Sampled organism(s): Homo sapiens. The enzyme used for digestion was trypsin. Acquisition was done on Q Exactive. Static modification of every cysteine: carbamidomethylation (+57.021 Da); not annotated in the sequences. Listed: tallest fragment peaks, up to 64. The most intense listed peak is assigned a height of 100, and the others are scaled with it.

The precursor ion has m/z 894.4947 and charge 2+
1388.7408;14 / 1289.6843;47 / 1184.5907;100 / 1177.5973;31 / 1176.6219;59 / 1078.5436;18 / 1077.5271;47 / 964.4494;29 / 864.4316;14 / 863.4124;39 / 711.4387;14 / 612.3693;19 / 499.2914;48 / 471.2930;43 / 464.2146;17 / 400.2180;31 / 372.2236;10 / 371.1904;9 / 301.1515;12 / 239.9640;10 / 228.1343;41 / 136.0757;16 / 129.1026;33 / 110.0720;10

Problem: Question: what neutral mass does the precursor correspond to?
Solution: 1786.975 Da. Working: subtract the proton mass 1.00728 from the m/z, then multiply by 2.

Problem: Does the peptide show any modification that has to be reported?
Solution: No, none.

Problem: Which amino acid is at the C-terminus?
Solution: Phenylalanine, written F.

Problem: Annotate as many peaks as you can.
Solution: {"464.2146": "y5", "863.4124": "y8 +GWR", "964.4494": "y9 +T", "1077.5271": "y10 +L", "1176.6219": "y11 +V", "1289.6843": "y12 +I", "1388.7408": "y13 +V", "301.1515": "b3 +KGD", "400.2180": "b4 +V", "499.2914": "b5 +V", "612.3693": "b6 +I", "711.4387": "b7 +V", "372.2236": "a4", "471.2930": "a5", "371.1904": "GDVV internal"}

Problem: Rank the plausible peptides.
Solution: KGDVVIVLTGWRPGSGF (confidence 99%)

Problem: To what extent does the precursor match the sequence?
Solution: The m/z calculates to 894.4938, so the error is +1.0 ppm.